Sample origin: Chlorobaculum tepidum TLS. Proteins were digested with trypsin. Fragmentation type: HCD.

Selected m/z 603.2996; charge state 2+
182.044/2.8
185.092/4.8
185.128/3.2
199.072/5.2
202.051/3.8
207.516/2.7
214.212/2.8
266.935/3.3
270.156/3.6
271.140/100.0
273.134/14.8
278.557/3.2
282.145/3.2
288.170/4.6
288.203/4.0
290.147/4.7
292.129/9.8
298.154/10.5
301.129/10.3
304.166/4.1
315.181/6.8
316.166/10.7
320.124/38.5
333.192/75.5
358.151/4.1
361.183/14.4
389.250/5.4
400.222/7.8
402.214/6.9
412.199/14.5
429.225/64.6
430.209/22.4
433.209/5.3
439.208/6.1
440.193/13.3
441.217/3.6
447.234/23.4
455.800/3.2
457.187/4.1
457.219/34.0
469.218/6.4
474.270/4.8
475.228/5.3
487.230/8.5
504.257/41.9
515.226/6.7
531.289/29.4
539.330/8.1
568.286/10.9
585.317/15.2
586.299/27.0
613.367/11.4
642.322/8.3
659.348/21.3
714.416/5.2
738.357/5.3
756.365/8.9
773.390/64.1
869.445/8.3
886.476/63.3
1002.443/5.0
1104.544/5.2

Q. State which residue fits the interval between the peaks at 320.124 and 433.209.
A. The step is 113.085; leucine or isoleucine (L/I) has residue mass 113.084 and matches it.

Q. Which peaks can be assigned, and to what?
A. 773.390 is y7, 886.476 is y8, 320.124 is b2, 531.289 is y5, 659.348 is y6, 361.183 is y3, 292.129 is a2, 756.365 is y7-NH3, 869.445 is y8-NH3, 642.322 is y6-NH3, 433.209 is b3, 1104.544 is y9, 474.270 is y4, 290.147 is y2

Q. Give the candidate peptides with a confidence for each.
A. TW[+31.9898]LNQGLADR (confidence 90%)

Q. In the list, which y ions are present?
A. y2, y3, y4, y5, y6, y7, y8 and y9.

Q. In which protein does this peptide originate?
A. Methionine--tRNA ligase (metG, P59077), residues 224 to 233.